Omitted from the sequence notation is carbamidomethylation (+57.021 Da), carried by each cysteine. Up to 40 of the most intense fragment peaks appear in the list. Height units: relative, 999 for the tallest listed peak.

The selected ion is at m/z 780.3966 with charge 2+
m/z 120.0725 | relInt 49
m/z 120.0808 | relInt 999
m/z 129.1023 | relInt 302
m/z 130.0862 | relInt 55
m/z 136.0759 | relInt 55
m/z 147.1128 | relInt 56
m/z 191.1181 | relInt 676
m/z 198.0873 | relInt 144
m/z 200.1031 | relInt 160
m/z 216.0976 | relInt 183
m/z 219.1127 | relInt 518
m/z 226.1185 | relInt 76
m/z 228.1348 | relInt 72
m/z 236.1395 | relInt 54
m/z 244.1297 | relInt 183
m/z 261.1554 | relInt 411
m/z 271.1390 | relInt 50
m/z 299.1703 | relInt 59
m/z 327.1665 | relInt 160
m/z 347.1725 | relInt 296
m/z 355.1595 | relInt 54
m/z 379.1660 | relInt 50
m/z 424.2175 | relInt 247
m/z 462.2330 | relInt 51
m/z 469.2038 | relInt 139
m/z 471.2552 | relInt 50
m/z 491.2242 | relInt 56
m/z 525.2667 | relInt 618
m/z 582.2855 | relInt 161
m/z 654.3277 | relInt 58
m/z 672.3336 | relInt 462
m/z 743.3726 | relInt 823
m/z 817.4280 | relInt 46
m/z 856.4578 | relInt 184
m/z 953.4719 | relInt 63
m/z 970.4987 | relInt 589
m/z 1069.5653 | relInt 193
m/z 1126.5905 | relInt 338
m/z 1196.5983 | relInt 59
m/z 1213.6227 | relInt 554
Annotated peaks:
- y1 +K, 147.1128
- y2 +N, 261.1554
- y3 +Y, 424.2175
- y4 +T, 525.2667
- y5 +F, 672.3336
- y6 +A, 743.3726
- y7 +I, 856.4578
- y8 +N, 970.4987
- y9 +V, 1069.5653
- y10 +G, 1126.5905
- y11 +S, 1213.6227
- b2 +FA, 219.1127
- b3 +Q, 347.1725
- b5 +SG, 491.2242
- b8 +VNI, 817.4280
- y1-H2O, 129.1023
- y1-NH3, 130.0862
- y2-NH3, 244.1297
- y5-H2O, 654.3277
- y8-NH3, 953.4719
- y11-NH3, 1196.5983
- a2, 191.1181
- internal QS-H2O, 198.0873
- internal AQ, 200.1031
- internal QS, 216.0976
- internal NI, 228.1348
- internal GVN, 271.1390
- internal NIA, 299.1703
- F immonium, 120.0808
- Y immonium, 136.0759
Peptide call: FAQSGVNIAFTYNK
Conf.: 0.99
Alternatives: -
PTMs: none | Share of listed intensity explained: 91% | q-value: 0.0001 | Measured neutral mass: 1558.779 Da | Residues the ladder does not order: F1-A2

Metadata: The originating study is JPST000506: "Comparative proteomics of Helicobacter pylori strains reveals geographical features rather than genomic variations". Experimental condition: organism: Helicobacter pylori. Proteolysis: trypsin.